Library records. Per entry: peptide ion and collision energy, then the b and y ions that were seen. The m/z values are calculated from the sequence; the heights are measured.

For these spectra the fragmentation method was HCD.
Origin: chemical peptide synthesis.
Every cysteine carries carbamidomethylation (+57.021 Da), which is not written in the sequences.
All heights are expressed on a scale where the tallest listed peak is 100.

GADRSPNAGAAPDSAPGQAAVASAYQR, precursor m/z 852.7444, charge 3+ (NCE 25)
129.07 5 = b2; 175.12 6 = y1; 303.18 5 = y2; 413.69 2 = b9^2+; 449.21 14 = b10^2+; 466.24 11 = y3
484.73 13 = b11^2+; 487.23 4 = b5; 532.78 2 = y10^2+; 533.26 2 = b12^2+; 537.28 11 = y4; 590.77 3 = b13^2+
609.81 100 = y12^2+; 624.31 26 = y5; 634.29 13 = b14^2+; 669.81 15 = b15^2+; 695.35 47 = y6; 698.32 3 = b7
718.33 2 = b16^2+; 746.84 5 = b17^2+; 769.36 4 = b8; 794.42 30 = y7; 794.89 17 = y16^2+; 810.87 5 = b18^2+
826.38 3 = b9; 830.41 4 = y17^2+; 846.39 10 = b19^2+; 865.45 31 = y8; 881.91 7 = b20^2+; 897.42 13 = b10
931.44 3 = b21^2+; 936.49 25 = y9; 968.45 52 = b11; 1064.55 4 = y10; 1121.57 8 = y11; 1180.53 5 = b13
1218.62 52 = y12; 1267.57 4 = b14; 1289.66 2 = y13; 1338.60 42 = b15; 1492.68 2 = b17; 1588.77 2 = y16

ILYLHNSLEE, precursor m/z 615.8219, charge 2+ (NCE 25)
148.06 82 = y1; 227.18 77 = b2; 277.10 35 = y2; 377.72 1 = b6^2+; 390.19 4 = y3; 390.24 10 = b3
421.23 11 = b7^2+; 477.22 1 = y4; 477.77 7 = b8^2+; 502.74 6 = y8^2+; 503.32 1 = b4; 542.30 26 = b9^2+
559.28 3 = y9^2+; 591.26 2 = y5; 640.38 7 = b5; 728.32 12 = y6; 754.42 8 = b6; 841.46 29 = b7
954.54 60 = b8; 1004.47 100 = y8; 1083.58 60 = b9; 1117.55 18 = y9

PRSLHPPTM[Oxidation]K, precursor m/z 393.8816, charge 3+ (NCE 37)
147.11 17 = y1; 246.63 4 = y4^2+; 254.16 22 = b2; 294.15 16 = y2; 295.15 16 = y5^2+; 296.17 23 = b5^2+
341.19 42 = b3; 344.70 8 = b6^2+; 393.22 5 = b7^2+; 395.20 12 = y3; 454.28 62 = b4; 492.25 40 = y4
589.30 16 = y5; 591.34 100 = b5

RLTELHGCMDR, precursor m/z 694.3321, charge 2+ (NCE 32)
175.12 100 = y1; 270.19 3 = b2; 290.15 3 = y2; 371.24 3 = b3; 375.72 3 = b6^2+; 388.15 4 = y6^2+
404.23 4 = b7^2+; 421.19 4 = y3; 484.24 18 = b8^2+; 500.28 21 = b4; 549.76 5 = b9^2+; 559.74 4 = y9^2+
607.28 19 = b10^2+; 613.37 9 = b5; 616.28 7 = y10^2+; 638.24 13 = y5; 750.43 15 = b6; 775.30 17 = y6
807.45 5 = b7; 888.38 19 = y7; 1017.42 3 = y8; 1098.52 4 = b9; 1118.47 13 = y9; 1213.55 67 = b10
1231.56 30 = y10